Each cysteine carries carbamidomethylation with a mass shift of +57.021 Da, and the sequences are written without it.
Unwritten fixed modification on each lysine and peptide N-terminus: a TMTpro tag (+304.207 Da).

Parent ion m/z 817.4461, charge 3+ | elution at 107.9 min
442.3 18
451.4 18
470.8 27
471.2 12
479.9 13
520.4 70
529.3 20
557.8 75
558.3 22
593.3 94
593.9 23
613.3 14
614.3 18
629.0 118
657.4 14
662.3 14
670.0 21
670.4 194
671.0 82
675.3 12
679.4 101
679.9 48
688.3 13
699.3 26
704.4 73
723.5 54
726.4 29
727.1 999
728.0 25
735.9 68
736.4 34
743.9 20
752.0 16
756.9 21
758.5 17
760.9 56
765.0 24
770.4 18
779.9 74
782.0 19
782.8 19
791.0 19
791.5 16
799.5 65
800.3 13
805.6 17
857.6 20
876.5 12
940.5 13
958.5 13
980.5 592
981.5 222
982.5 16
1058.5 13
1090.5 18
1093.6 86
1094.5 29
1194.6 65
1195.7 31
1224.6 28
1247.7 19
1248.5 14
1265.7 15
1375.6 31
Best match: LGPDAVTVGAATLPLADFFDR
Confidence: 99%
Also possible: none
Formula: C106[13C]7H177N25[15N]2O33
Calculated mass: 2449.3178 Da
Error: -0.5 ppm
Source protein: ROK family transcriptional regulator (KY5_7812, A0A291QLW4)
Organism: Streptomyces formicae
Stretches of unproven order: L1-V6, T7-A10, P14-A16, D17-R21
Peaks accounted for:
593.3	b10^2+
629.0	b11^2+
670.4	b12-H2O^2+
679.4	b12^2+
699.3	y5
727.1	b13-H2O^2+
735.9	b13^2+
857.6	b6
980.5	y8
981.5	y8 isotope
1093.6	y9
1094.5	y9 isotope
1194.6	y10
1195.7	y10 isotope

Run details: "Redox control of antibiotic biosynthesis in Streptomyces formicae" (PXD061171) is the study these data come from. Derived from Streptomyces formicae. Sample conditions: material: whole-cell biomass; medium: SFM agar; time: 5 days growth. The proteins had been digested by trypsin. Precursors were fragmented using CID; instrument: Orbitrap Eclipse. MS2 resolution: low (0.5 m/z tolerance).